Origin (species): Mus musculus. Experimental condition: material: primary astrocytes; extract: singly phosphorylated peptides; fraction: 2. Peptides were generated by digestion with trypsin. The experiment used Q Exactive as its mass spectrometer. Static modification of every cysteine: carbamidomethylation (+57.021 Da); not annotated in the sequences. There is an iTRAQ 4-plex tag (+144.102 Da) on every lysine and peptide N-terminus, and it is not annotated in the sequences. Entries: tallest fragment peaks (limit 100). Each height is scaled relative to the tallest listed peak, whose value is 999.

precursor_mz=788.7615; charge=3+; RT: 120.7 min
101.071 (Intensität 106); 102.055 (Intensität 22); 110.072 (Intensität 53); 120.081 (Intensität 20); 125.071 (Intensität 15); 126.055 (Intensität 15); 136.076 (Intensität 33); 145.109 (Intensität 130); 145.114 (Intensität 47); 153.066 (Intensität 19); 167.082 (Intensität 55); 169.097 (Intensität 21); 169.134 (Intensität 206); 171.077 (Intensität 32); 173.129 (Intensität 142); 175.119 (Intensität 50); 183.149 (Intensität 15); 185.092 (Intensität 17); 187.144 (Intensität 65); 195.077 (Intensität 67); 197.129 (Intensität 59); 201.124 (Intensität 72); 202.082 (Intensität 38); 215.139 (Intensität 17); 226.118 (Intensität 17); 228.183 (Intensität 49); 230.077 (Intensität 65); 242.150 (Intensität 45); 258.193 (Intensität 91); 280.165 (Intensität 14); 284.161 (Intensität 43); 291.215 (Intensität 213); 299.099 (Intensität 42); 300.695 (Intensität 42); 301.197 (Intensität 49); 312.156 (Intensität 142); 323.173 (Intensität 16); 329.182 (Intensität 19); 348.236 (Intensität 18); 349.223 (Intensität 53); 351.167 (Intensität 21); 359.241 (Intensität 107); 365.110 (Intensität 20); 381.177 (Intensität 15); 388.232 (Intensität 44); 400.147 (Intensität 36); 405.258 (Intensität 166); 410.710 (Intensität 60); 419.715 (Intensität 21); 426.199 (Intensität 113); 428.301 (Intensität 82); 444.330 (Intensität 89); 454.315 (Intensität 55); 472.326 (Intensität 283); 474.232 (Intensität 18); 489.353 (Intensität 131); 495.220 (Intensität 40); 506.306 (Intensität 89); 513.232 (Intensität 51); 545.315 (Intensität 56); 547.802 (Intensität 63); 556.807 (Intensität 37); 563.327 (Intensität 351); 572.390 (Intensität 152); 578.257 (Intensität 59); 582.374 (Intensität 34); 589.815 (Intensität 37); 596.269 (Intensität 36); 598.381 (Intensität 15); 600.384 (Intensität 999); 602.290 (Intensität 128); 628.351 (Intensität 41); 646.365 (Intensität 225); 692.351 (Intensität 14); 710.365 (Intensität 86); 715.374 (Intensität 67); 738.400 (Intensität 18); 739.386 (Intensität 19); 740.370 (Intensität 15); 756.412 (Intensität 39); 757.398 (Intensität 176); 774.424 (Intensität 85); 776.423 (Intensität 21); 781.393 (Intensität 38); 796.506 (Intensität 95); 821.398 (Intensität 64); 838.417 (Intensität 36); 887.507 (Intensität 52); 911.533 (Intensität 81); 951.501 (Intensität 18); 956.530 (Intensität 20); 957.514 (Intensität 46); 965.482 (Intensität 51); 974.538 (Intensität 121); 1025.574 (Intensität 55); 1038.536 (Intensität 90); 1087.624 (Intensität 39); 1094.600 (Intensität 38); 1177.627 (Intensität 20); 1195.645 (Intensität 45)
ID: LTLQPVDNSTISLQM[Oxidation]GTNK [99%]
Chemical formula: C95[13C]6H174N26[15N]2O34S
Explained intensity: 71%
Bond coverage: 15 of 18
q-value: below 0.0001
Residues the ladder does not order: P5-V6, S9-I11
Assignments:
y1 291.215
y2 405.258
y3 506.306
y4 563.327
y5 710.365
y6 838.417
y6^2+ 419.715
y7 951.501
y8 1038.536
b1 258.193
b2 359.241
b3 472.326
b4 600.384
b6 796.506
b7 911.533
b8 1025.574
y2-NH3 388.232
y4-H2O 545.315
y5-CH4SO 646.365
y5-H2O 692.351
y6-CH4SO 774.424
y6-NH3 821.398
y6-H2O^2+ 410.710
y7-CH4SO 887.507
y8-CH4SO 974.538
y9-CH4SO 1087.624
b3-H2O 454.315
b4-H2O 582.374
b9-H2O 1094.600
b10-H2O 1195.645
a3 444.330
a4 572.390
internal PV-CO 169.134
internal IS-CO 173.129
internal TL-CO 187.144
internal PV 197.129
internal IS 201.124
internal NS 202.082
internal TL 215.139
internal QP 226.118
internal DN 230.077
internal LQ 242.150
internal PVD 312.156
internal SLQ 329.182
internal PVDN 426.199
internal PVDNS 513.232
Imm-Q 101.071
whole tag 145.109